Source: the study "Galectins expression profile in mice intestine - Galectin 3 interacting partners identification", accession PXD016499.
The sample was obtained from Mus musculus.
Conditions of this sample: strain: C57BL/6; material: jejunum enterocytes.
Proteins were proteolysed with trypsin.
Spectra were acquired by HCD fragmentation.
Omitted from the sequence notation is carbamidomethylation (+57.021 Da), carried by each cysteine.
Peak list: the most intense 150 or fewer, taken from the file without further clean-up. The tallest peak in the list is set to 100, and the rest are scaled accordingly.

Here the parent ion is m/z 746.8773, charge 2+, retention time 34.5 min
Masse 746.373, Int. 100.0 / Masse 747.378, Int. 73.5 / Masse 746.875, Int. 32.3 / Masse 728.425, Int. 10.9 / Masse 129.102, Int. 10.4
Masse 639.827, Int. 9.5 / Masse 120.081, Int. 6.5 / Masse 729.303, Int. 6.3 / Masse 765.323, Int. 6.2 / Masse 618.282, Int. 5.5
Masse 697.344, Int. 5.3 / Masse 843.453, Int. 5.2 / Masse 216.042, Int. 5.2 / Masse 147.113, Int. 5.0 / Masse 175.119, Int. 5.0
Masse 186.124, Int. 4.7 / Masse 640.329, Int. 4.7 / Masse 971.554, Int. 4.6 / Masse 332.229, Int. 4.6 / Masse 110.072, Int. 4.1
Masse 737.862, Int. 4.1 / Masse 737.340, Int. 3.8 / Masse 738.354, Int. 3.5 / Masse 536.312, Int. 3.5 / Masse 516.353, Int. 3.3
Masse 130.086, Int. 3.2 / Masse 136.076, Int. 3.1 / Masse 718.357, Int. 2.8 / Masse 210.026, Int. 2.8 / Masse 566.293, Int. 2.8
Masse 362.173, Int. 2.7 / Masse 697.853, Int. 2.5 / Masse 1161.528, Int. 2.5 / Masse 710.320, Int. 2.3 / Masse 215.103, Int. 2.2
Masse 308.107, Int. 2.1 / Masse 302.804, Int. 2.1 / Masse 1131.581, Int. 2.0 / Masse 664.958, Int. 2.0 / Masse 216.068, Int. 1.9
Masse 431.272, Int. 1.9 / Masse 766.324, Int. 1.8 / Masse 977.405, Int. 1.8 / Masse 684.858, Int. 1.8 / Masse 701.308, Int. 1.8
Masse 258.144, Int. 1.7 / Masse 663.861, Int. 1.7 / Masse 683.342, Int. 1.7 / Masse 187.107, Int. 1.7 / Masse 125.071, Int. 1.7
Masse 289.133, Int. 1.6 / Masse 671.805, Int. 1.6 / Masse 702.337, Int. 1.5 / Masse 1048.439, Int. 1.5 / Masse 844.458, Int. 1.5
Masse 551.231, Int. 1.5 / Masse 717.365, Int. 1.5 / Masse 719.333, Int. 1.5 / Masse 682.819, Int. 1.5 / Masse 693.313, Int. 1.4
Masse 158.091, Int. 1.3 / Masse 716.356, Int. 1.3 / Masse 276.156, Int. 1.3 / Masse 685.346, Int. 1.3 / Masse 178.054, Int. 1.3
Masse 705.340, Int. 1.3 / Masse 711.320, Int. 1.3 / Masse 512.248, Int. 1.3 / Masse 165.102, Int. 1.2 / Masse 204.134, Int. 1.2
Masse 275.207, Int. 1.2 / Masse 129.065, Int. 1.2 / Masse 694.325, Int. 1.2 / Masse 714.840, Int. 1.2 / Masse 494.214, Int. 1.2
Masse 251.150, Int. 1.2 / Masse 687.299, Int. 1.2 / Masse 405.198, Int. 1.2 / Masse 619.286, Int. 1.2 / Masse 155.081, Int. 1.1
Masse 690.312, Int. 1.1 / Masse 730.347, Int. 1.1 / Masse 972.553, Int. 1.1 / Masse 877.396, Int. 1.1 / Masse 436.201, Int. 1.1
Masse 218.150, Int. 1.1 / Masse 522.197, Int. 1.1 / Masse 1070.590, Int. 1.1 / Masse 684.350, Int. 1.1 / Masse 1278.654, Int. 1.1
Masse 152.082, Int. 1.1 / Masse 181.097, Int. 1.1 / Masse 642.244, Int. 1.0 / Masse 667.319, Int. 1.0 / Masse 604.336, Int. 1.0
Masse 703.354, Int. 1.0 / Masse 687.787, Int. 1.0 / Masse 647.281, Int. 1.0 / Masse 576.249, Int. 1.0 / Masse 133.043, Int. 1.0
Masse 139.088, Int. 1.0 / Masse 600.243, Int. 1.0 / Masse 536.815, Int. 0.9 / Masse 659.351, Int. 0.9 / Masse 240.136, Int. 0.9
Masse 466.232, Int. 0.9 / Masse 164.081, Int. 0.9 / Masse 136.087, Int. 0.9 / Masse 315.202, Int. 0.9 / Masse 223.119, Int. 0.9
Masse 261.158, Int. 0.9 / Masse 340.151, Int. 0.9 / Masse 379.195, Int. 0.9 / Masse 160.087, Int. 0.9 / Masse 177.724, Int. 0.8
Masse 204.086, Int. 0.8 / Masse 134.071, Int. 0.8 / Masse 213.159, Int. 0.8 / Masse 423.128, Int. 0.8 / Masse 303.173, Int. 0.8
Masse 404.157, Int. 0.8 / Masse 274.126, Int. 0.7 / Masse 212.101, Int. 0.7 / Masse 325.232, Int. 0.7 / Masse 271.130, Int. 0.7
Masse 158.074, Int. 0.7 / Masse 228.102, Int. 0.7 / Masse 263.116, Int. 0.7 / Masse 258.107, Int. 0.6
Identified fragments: y1 147.113, y2 275.207, y3 332.229, y5 516.353, y7 728.425, y8 843.453, y9 971.554, y10 1131.581, y10++ 566.293, y11 1278.654, y11++ 639.827, y12++ 697.344, b2 215.103, b3 362.173, b4 522.197, b6 765.323, b8 977.405, b9 1048.439, b10 1161.528, y1-H2O 129.102, y1-NH3 130.086, y3-NH3 315.202, a2 187.107, parent-H2O++ 737.862, parent-NH3++ 738.354, parent++ 746.875, internal GK 186.124, internal CK 289.133, internal FC 308.107, internal CKD 404.157, internal FCK 436.201, internal DFCK 551.231, imm F 120.081, imm C(cam) 133.043, y11++ 13C 640.329, b6 13C 766.324, y8 13C 844.458, y9 13C 972.553
Likeliest peptide: VDFCKDPDAIGKK (prob. 99%)
Modifications: only the fixed ones | Elemental formula: C65H105N17O21S | Calculated mass: 1491.7392 Da | Mass error: +0.6 ppm | Intensity explained: 34% | Bond coverage: 11 of 12 | Protein: Caspase-6 (Casp6, O08738) | Protein positions: 243-255 | Order taken from the database: P7-D8